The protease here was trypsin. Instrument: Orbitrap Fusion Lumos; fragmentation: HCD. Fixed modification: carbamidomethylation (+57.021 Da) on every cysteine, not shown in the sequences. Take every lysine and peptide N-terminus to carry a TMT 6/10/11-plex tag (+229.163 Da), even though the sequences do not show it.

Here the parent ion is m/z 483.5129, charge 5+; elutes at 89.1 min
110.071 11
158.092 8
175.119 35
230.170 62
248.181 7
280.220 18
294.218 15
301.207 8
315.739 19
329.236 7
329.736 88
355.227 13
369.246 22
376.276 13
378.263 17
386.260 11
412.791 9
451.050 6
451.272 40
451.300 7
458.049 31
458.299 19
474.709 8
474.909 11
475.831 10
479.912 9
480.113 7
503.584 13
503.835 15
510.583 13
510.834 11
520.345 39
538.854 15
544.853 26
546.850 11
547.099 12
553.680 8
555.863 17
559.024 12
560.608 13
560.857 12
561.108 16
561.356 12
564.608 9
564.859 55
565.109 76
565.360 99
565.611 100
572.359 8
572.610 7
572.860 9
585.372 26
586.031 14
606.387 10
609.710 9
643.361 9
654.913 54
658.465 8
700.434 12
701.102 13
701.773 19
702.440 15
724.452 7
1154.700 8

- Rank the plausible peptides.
  KAPPPRPTAPKPLLSR
Reliability: 99%
Also possible: -

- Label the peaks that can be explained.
  158.09,y1-NH3
175.12,y1
230.17,cleaved tag
294.22,b1²⁺
329.74,b2²⁺
369.25,b6³⁺
378.26,b3²⁺
479.91,p-H2O⁵⁺
480.11,p-NH3⁵⁺
520.35,y7²⁺
544.85,b6-NH3²⁺
553.68,y13³⁺
555.86,y8²⁺
585.37,y5
586.03,y14³⁺
606.39,y9²⁺
609.71,y15³⁺
654.91,y10²⁺
658.47,b2
724.45,y11-NH3²⁺

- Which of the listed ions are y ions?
  y1, y5, y7, y8, y9, y10, y13, y14 and y15.

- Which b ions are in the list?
  b1, b2, b3 and b6.